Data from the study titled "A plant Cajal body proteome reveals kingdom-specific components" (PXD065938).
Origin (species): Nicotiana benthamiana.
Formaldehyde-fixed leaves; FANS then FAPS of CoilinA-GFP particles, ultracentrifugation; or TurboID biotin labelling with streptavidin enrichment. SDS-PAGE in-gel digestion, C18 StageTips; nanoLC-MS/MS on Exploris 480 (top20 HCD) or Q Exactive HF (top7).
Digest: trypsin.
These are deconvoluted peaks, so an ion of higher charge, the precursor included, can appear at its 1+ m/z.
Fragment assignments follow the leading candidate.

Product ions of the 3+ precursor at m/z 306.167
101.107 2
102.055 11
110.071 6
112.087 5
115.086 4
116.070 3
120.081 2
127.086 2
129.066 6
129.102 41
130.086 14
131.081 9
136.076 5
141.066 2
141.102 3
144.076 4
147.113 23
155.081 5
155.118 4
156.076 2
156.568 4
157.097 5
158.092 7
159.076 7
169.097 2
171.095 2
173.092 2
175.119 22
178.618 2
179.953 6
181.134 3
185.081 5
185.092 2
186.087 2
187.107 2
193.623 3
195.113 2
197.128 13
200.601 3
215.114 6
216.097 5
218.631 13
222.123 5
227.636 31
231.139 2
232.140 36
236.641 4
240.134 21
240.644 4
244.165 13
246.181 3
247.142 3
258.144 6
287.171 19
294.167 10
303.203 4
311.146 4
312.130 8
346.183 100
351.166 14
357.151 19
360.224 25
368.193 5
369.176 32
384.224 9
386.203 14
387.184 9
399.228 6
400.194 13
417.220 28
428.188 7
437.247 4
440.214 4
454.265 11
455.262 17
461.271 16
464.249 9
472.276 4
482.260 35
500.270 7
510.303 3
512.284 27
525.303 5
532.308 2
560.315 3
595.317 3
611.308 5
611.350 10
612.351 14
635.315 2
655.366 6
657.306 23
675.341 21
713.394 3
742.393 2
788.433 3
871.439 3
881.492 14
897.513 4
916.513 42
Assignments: 175.119 y(1) +R | 232.140 y(2) +G | 346.183 y(3) +N | 417.220 y(4) +A | 258.144 b(2) +EK | 387.184 b(3) +E | 500.270 b(4) +I | 158.092 y(1)-NH3 | 215.114 y(2)-NH3 | 400.194 y(4)-NH3 | 200.601 y(4)-NH3++ | 240.134 b(2)-H2O | 369.176 b(3)-H2O | 185.092 b(3)-H2O++ | 482.260 b(4)-H2O | 102.055 a(1) | 472.276 a(4) | 101.107 immonium K | 112.087 immonium R-NH3
First choice: EKEIANGR
Estimated probability: 0.99
Other contenders: none
PTMs: none; Formula: C37H65N13O14; Monoisotopic mass: 915.4774 Da; Share of listed intensity explained: 34%; Order taken from the database: E1-K2